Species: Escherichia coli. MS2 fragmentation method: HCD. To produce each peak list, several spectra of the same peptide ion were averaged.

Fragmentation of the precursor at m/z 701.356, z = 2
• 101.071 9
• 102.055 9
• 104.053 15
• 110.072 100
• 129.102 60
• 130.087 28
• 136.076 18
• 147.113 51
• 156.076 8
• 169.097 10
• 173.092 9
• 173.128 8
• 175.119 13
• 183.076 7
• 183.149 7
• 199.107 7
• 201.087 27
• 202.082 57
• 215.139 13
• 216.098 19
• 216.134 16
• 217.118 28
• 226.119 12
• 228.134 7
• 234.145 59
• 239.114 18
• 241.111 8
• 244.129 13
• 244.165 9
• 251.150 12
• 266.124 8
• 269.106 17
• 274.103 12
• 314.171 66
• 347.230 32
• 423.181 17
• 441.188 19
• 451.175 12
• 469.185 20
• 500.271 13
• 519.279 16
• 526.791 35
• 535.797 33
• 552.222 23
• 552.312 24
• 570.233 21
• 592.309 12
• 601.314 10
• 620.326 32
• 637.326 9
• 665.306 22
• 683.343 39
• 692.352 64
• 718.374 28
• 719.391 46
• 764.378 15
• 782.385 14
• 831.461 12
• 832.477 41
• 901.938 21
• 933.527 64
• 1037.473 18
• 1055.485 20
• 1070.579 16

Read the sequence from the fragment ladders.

Precursor record: m/z 701.356 | charge 2+ | neutral mass 1400.697 Da.

y series, C-terminal residue first, counted from water plus a proton (19.018):
y1 147.113: +128.095 = K
y2 234.145: +87.032 = S
y3 347.230: +113.085 = L/I
y5 519.279: +172.049 = maybe D + G; order not shown
y6 620.326: +101.047 = T
y7 719.391: +99.065 = V
y8 832.477: +113.086 = L/I
y9 933.527: +101.050 = T
y10 1070.579: +137.052 = H
Gap between the last y ion and the whole peptide (MH+): 331.13 = a gap, not read here

b series, read from the N-terminus, starting from a proton (1.007):
b2 201.087: +200.080 = maybe A + E, or C + P; order not shown
b4 469.185: +268.098 = maybe H + M; order not shown
b5 570.233: +101.048 = T
b7 782.385: +212.152 = maybe L/I + V; order not shown
b ion 1055.485: +273.100 = maybe S + W; order not shown
The last b ion falls 328.21 short of MH+ minus water, which corresponds to a gap, not read here

Across the two ladders, b 201.087 to the complement of y 1070.579: 131.05 = M

These steps get as far as [gap 200.080]MHTLVT[gap 172.049]LSK, leaving the gaps open. I and L are not distinguished.

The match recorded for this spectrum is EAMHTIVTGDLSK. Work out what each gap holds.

200.080: EA, 200.080 by calculation
172.049: GD, 172.048 by calculation
Calculated mass 1400.697 Da; observed 1400.697 Da.

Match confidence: 0.99
Identified fragments: imm. H (110.072); y9 (933.527); parent-H2O^2+ (692.352); y1-H2O (129.102); y2 (234.145); y1 (147.113); y7 (719.391); y8 (832.477); y10-H2O^2+ (526.791); y10^2+ (535.797); y6 (620.326); y3 (347.230); y2-NH3 (217.118); y1-NH3 (130.087); b2 (201.087); b5-H2O (552.222); b6-H2O (665.306); b5 (570.233); b4 (469.185); b10 (1055.485); a4 (441.188); int HT (239.114); b10-H2O (1037.473); int MH (269.106); y2-H2O (216.134); y5 (519.279); y10 (1070.579); b7-H2O (764.378); imm. M (104.053); b7 (782.385); int TI (215.139); b4-H2O (451.175); y11-H2O^2+ (592.309); int TGD (274.103); y11^2+ (601.314); a2 (173.092); a1 (102.055); int MH-CO (241.111); b2-H2O (183.076)